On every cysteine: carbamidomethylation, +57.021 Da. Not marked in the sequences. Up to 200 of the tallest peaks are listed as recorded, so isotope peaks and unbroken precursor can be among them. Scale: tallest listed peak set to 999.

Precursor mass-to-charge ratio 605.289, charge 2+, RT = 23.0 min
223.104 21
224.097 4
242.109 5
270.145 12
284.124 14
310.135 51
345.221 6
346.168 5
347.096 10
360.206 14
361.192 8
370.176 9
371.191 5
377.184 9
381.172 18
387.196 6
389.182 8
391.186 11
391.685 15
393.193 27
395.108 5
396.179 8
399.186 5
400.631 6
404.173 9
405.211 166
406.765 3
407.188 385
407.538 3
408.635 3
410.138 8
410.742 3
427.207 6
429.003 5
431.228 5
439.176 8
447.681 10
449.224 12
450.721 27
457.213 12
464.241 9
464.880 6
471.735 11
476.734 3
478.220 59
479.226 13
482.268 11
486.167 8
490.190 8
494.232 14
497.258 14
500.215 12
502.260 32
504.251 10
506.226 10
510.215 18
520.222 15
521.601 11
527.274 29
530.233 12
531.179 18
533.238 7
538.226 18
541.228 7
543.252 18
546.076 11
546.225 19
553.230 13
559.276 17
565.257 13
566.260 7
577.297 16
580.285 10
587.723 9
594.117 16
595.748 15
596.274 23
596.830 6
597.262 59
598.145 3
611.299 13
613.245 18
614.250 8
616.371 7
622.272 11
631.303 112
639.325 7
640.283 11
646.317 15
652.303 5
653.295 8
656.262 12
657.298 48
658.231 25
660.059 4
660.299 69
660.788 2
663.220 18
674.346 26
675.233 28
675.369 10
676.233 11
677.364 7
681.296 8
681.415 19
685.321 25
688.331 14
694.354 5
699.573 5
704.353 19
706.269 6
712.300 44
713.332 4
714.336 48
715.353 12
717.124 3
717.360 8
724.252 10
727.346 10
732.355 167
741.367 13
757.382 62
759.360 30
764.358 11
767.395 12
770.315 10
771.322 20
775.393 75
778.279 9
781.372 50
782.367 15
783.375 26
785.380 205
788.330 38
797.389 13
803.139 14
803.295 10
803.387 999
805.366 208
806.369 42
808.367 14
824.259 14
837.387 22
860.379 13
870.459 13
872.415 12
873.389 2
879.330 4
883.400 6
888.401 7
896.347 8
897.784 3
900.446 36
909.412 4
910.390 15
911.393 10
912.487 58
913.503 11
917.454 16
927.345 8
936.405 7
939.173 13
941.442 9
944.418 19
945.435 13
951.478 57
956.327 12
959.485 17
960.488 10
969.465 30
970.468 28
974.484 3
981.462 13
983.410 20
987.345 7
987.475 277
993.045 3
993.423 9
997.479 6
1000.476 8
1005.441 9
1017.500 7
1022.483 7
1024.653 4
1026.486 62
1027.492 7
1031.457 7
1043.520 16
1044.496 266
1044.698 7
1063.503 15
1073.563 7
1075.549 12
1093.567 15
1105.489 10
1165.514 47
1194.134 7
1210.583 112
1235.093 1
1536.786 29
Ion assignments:
* 223.104 = y2
* 310.135 = y3
* 407.188 = y4
* 478.220 = y5
* 805.366 = y8
* 405.211 = b3
* 502.260 = b4
* 631.303 = b5
* 732.355 = b6
* 803.387 = b7
* 900.446 = b8
* 450.721 = b8^2
* 987.475 = b9
* 494.232 = b9^2
* 1044.496 = b10
* 389.182 = y4-H2O
* 387.196 = b3-H2O
* 714.336 = b6-H2O
* 785.380 = b7-H2O
* 393.193 = b7-H2O^2
* 883.400 = b8-NH3
* 969.465 = b9-H2O
* 1026.486 = b10-H2O
* 704.353 = a6
* 775.393 = a7
* 596.274 = p-H2O^2
* 270.145 = int. TAP
* 399.186 = int. PETA
* 479.226 = y5 isotope
* 806.369 = y8 isotope
* 970.468 = b9-H2O isotope
* 1027.492 = b10-H2O isotope
Assignment: KFEPETAPSGF
Confidence in the match: near certain
Not ruled out: n/a
Matched intensity: 59%
Bond coverage: 8 of 10
Protein match: Rho GDP-dissociation inhibitor (PDIGIT_LOCUS1896, A0A9W4U5P2)
Order not fixed by the main ion series: K1-E3

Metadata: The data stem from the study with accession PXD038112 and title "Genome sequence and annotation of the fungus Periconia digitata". Sample source (organism): Periconia digitata. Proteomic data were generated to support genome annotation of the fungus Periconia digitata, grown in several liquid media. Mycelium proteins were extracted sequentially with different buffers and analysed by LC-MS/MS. Experimental condition: strain: Y3 (CNCM I-4278); material: mycelium. Digestion: trypsin. Analysis was carried out on timsTOF Pro.